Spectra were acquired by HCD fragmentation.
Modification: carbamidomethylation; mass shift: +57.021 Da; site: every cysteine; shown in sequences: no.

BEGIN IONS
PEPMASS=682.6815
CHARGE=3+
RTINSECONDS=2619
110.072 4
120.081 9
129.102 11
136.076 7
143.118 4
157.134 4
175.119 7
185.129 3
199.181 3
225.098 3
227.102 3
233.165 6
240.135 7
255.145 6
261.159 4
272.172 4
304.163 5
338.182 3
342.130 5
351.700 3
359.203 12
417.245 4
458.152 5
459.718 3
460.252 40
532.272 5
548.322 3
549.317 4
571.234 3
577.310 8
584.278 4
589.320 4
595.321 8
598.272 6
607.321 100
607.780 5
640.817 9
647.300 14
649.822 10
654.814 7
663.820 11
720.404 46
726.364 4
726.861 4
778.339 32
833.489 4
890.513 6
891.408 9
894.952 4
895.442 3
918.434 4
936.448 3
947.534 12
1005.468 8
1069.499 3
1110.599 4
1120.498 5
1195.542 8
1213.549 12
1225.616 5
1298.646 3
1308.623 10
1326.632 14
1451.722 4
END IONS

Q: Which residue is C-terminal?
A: It is arginine (R).

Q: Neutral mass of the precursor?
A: (m/z − 1.00728) × 3 = 2045.023 Da.

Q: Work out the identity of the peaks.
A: 175.119 [y(1)+ +R]; 272.172 [y(2)+ +P]; 359.203 [y(3)+ +S]; 460.252 [y(4)+ +T]; 607.321 [y(5)+ +F]; 304.163 [y(5)++]; 720.404 [y(6)+ +I]; 833.489 [y(7)+ +L]; 417.245 [y(7)++]; 890.513 [y(8)+ +G]; 947.534 [y(9)+ +G]; 1110.599 [y(10)+ +Y]; 1225.616 [y(11)+ +D]; 1451.722 [y(13)+ +PE]; 726.364 [y(13)++]; 894.952 [y(16)++ +LSH]; 595.321 [b(5)+]; 936.448 [b(8)+ +PED]; 1213.549 [b(11)+ +YGG]; 1326.632 [b(12)+ +L]; 663.820 [b(12)++]; 255.145 [y(2)-NH3+]; 351.700 [y(6)-H2O++]; 240.135 [b(2)-H2O+]; 577.310 [b(5)-H2O+]; 918.434 [b(8)-H2O+]; 459.718 [b(8)-H2O++]; 1195.542 [b(11)-H2O+]; 598.272 [b(11)-H2O++]; 1308.623 [b(12)-H2O+]; 654.814 [b(12)-H2O++]; 1298.646 [a(12)+]; 225.098 [int(SH)]; 227.102 [int(PE)]; 233.165 [int(IF-CO)]; 261.159 [int(IF)]; 338.182 [int(LSH)]; 342.130 [int(PED)]; 110.072 [imm(H)]; 120.081 [imm(F)]; 136.076 [imm(Y)]; 726.861 [y(13)++ M+1]

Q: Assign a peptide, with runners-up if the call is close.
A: EKLSHPEDYGGLIFTSPR, probability 99%

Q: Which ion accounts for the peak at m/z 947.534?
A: Ion: y(9)+. m/z: 947.534. Corresponds to the last 9 residues (GGLIFTSPR), charge 1+.

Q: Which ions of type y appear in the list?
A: y1, y2, y3, y4, y5, y6, y7, y8, y9, y10, y11, y13 and y16.